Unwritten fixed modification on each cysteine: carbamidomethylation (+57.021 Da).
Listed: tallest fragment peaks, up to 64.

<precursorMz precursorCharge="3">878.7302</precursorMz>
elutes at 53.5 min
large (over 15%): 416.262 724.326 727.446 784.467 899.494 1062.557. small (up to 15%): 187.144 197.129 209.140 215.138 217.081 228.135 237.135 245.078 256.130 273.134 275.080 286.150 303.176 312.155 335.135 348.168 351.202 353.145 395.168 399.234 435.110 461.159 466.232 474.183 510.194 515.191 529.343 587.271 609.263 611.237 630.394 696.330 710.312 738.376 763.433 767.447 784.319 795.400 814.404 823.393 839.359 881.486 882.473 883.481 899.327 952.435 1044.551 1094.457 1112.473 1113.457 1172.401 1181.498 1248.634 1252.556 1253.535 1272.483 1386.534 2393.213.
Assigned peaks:
* 187.14 = a2+
* 197.13 = b2-H2O+
* 209.14 = HV-CO internal
* 215.14 = b2+
* 217.08 = TD internal
* 237.14 = HV internal
* 245.08 = DE internal
* 256.13 = GPT internal
* 275.08 = CN internal
* 286.15 = y2-NH3+
* 303.18 = y2+
* 312.16 = b3-H2O+
* 395.17 = EQH internal
* 399.23 = y3-NH3+
* 416.26 = y3+
* 435.11 = CCN internal
* 461.16 = CNW internal
* 474.18 = TDEQ internal
* 510.19 = DEQH internal
* 529.34 = y4+
* 587.27 = b5+
* 630.39 = y5+
* 696.33 = a6+
* 724.33 = b6+
* 727.45 = y6+
* 767.45 = y7-NH3+
* 784.47 = y7+
* 795.40 = a7+
* 823.39 = b7+
* 881.49 = y8-H2O+
* 882.47 = y8-NH3+
* 899.49 = y8+
* 952.44 = b8+
* 1044.55 = y9-H2O+
* 1062.56 = y9+
* 1094.46 = b9-H2O+
* 1112.47 = b9+
* 1248.63 = y10+
* 1272.48 = b10+
* 1386.53 = b11+
Call: LTDEQHVECCNWYDGPTILQR
Estimated probability: 99%
Chemical formula: C112H168N32O38S2 | Calculated mass: 2633.1639 Da | Mass error: +1.9 ppm | Intensity explained: 86% | Cleavages seen: 16 of 20 | Species: Leishmania mexicana | Precursor neutral mass: 2633.169 Da

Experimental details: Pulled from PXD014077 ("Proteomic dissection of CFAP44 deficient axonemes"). Sample origin: Leishmania mexicana MHOM/GT/2001/U1103. Sample details: strain: MHOM/GT/2001/U1103 Cas9 T7; material: flagellar skeletons (axonemes) of promastigotes; genotype: parental (Cas9 T7); extract: detergent- and salt-insoluble flagellar skeleton fraction. enzyme=trypsin. Spectra from Q Exactive, fragmentation method HCD.